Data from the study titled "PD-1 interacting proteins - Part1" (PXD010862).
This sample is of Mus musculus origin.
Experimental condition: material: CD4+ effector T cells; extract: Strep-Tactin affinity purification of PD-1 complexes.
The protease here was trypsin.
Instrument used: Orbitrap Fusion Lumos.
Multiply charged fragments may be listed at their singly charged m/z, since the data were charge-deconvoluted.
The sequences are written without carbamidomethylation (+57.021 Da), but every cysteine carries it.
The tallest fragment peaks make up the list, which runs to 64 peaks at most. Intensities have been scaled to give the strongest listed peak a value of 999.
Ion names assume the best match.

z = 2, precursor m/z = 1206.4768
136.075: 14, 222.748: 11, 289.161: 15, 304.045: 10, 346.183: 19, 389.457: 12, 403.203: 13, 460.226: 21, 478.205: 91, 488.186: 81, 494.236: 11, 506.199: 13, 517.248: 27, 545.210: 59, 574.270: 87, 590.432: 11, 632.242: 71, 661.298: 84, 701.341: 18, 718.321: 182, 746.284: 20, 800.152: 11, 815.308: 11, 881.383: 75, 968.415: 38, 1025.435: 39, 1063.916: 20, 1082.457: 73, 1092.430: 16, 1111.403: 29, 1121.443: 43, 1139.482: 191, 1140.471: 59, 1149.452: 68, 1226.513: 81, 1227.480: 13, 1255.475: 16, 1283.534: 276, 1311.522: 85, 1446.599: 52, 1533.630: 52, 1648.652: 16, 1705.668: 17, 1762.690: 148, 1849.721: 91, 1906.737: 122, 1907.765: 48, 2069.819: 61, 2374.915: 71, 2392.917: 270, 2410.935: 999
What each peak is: y3 289.16 | y4 346.18 | y5 403.20 | y6 460.23 | y7 517.25 | y8 574.27 | y9 661.30 | y10 718.32 | y11 881.38 | y12 968.42 | y13 1025.44 | y14 1082.46 | y15 1139.48 | y16 1226.51 | y17 1283.53 | y18 1446.60 | y19 1533.63 | y20 1648.65 | y21 1705.67 | y22 1762.69 | y23 1849.72 | y24 1906.74 | y25 2069.82 | y26 2+ 1063.92 | y27 2+ 1092.43 | y29 2+ 1149.45 | b7 506.20 | b7-H2O 488.19 | b8-H2O 545.21 | b9-H2O 632.24 | b11-H2O 746.28 | b14-H2O 1111.40 | b16-H2O 1255.48 | a7 478.21 | immonium Y 136.08
Best match: GGGGGGYGSGGS(fo)SYGSGGGSYGSGGGGGGGR - high
Molecular formula: C94H134N34O42 | Error: -0.2 ppm | Intensity explained: 58% | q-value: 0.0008 | Species: Homo sapiens | Precursor neutral mass: 2410.939 Da | Order not shown by the fragments: G29-R31